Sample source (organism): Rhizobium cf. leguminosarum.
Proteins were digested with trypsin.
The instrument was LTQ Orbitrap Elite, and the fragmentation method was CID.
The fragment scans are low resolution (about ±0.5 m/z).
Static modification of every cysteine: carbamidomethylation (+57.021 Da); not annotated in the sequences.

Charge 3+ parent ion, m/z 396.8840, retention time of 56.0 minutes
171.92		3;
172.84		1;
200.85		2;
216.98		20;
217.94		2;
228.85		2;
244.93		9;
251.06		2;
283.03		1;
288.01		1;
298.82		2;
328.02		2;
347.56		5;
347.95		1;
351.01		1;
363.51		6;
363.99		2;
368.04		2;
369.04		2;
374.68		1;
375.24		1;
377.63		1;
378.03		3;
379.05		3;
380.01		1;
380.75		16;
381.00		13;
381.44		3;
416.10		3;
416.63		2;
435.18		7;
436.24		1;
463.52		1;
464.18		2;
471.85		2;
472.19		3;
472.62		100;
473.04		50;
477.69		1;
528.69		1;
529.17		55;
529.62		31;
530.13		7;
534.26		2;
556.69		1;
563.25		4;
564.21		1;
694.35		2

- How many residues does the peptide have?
  Peptide length = 9 residues.

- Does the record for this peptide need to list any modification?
  No, there is none to report.

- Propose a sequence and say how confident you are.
  MILHCVFLR (0.99)

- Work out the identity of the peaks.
  216.98: a2 | 244.93: b2 | 416.10: y6 2+ | 435.18: y3 | 436.24: y3 isotope | 472.62: y7 2+ | 529.17: y8 2+ | 534.26: y4

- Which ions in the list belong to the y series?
  y3, y4, y6, y7 and y8.

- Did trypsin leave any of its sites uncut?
  There are none.